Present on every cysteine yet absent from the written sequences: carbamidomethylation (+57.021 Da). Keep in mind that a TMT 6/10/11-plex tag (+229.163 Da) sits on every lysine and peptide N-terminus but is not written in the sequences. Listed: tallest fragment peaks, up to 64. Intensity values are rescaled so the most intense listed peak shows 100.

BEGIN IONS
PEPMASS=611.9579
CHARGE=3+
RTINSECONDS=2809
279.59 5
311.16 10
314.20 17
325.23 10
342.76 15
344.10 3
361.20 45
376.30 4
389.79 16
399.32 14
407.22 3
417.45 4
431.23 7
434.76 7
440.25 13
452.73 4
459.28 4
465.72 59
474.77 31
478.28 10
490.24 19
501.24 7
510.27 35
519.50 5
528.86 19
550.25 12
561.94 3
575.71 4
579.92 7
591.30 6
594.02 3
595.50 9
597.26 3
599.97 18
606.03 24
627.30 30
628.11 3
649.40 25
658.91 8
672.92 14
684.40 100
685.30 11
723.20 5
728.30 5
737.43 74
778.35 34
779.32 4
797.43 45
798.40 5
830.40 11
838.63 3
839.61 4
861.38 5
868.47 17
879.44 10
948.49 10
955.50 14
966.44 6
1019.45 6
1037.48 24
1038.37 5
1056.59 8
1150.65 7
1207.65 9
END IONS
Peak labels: [(361.20, "y(2) +WR"), (490.24, "y(3) +E"), (627.30, "y(4) +H"), (314.20, "y(4)(2+)"), (684.40, "y(5) +G"), (342.76, "y(5)(2+)"), (797.43, "y(6) +L"), (399.32, "y(6)(2+)"), (868.47, "y(7) +A"), (434.76, "y(7)(2+)"), (955.50, "y(8) +S"), (478.28, "y(8)(2+)"), (1056.59, "y(9) +T"), (528.86, "y(9)(2+)"), (550.25, "b(2) +CC"), (649.40, "b(3) +V"), (325.23, "b(3)(2+)"), (778.35, "b(4) +E"), (879.44, "b(5) +T"), (440.25, "b(5)(2+)"), (966.44, "b(6) +S"), (1037.48, "b(7) +A"), (519.50, "b(7)(2+)"), (1150.65, "b(8) +L"), (575.71, "b(8)(2+)"), (1207.65, "b(9) +G"), (672.92, "b(10)(2+) +H"), (737.43, "b(11)(2+) +E"), (830.40, "b(12)(2+) +W"), (344.10, "y(2)-NH3"), (861.38, "b(5)-H2O"), (948.49, "b(6)-H2O"), (474.77, "b(6)-H2O(2+)"), (1019.45, "b(7)-H2O"), (510.27, "b(7)-H2O(2+)"), (595.50, "b(9)-H2O(2+)"), (606.03, "parent-H2O(3+)"), (628.11, "y(4) M+1"), (685.30, "y(5) M+1"), (779.32, "b(4) M+1"), (798.40, "y(6) M+1"), (1038.37, "b(7) M+1")]
Rank 1: CCVETSALGHEWR, almost certain, 99%
Calculated mass: 1832.8501 Da
Mass error: +1.0 ppm
Explained intensity: 80%
Backbone bonds with an ion: 11 of 12
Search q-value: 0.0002
Taxon: Homo sapiens
Measured neutral mass: 1832.852 Da

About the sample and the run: This sample is of Homo sapiens origin. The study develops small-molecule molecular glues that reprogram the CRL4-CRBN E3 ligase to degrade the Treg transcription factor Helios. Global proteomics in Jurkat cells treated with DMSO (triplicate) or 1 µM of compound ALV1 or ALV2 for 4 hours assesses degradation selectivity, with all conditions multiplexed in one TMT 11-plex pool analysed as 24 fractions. Experimental condition: run type: fraction series; strain: Jurkat; material: cells; health: T-cell acute lymphoblastic leukemia cell line; time: 4 hours; tmt channels: vehicle (DMSO) x3, ALV1 1 µM, ALV2 1 µM; fraction: 9. The proteins had been digested by trypsin. The measurements used Orbitrap Fusion Lumos as the mass spectrometer and CID for fragmentation. Fragment masses are of low resolution, good to about 0.5 m/z.